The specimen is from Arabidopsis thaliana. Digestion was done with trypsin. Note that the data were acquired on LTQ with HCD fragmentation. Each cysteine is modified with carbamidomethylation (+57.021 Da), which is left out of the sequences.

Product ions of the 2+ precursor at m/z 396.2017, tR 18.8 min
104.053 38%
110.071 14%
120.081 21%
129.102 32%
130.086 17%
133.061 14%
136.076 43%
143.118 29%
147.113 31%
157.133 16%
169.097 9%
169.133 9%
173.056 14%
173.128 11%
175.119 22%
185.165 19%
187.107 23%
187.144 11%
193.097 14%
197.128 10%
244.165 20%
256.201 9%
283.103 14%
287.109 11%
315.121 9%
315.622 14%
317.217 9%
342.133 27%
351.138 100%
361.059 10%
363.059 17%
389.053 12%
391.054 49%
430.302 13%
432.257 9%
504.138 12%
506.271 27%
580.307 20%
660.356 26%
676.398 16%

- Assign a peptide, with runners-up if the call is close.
  MDDLGLK - 95%

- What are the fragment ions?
  147.113  y1
317.217  y3
430.302  y4
660.356  y6
129.102  y1-H2O
130.086  y1-NH3
104.053  immonium M

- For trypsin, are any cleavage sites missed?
  Zero.

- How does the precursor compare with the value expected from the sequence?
  The calculated m/z is 396.2020, so the error is -0.8 ppm.

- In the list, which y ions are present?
  y1, y3, y4 and y6.